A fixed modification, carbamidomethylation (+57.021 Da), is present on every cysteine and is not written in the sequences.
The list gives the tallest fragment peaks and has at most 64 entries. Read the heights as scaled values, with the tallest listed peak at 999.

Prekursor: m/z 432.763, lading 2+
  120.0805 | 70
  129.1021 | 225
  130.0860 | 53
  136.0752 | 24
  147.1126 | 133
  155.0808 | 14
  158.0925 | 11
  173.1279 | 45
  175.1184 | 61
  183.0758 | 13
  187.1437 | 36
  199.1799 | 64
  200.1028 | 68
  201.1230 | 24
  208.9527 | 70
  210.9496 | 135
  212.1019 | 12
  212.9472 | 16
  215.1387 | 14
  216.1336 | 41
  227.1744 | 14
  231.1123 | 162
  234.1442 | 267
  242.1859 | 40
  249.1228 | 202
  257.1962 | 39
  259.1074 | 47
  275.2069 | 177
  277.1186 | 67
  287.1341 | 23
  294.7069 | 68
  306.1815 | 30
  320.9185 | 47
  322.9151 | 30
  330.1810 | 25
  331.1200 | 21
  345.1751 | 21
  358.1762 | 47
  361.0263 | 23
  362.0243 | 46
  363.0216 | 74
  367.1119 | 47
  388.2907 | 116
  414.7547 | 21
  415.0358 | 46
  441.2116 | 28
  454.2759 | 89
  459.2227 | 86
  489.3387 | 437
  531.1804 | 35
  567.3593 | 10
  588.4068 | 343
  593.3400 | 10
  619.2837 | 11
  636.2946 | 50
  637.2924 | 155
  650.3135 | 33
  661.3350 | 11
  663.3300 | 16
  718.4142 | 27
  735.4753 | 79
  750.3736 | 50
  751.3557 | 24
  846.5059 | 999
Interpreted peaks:
147.1126,y1 +K
275.2069,y2 +K
388.2907,y3 +L
489.3387,y4 +T
588.4068,y5 +V
294.7069,y5^2
735.4753,y6 +F
277.1186,b2 +EF
718.4142,b6
129.1021,y1-H2O
130.0860,y1-NH3
257.1962,y2-H2O
259.1074,b2-H2O
358.1762,b3-H2O
459.2227,b4-H2O
249.1228,a2
120.0805,imm F
ID: EFVTLKK
Match probability: 50%
Other candidates: EFVTIKK 50%
Precursor neutral mass: 863.511 Da

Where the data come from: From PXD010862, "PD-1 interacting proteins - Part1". The sample was prepared from Mus musculus. The study identifies proteins interacting with the coinhibitory receptor PD-1 in primary mouse CD4+ effector T cells by affinity purification of endogenously Twin-Strep-tagged PD-1 followed by mass spectrometry. Cells from PD-1-OST knock-in mice and from wild-type control mice were left unstimulated or treated with pervanadate for 2, 5 or 15 min, in three independent biological replicates. Digestion enzyme: trypsin. Tandem mass spectra were obtained on Orbitrap Fusion Lumos. Charge deconvolution was applied to those fragments whose charge was readable.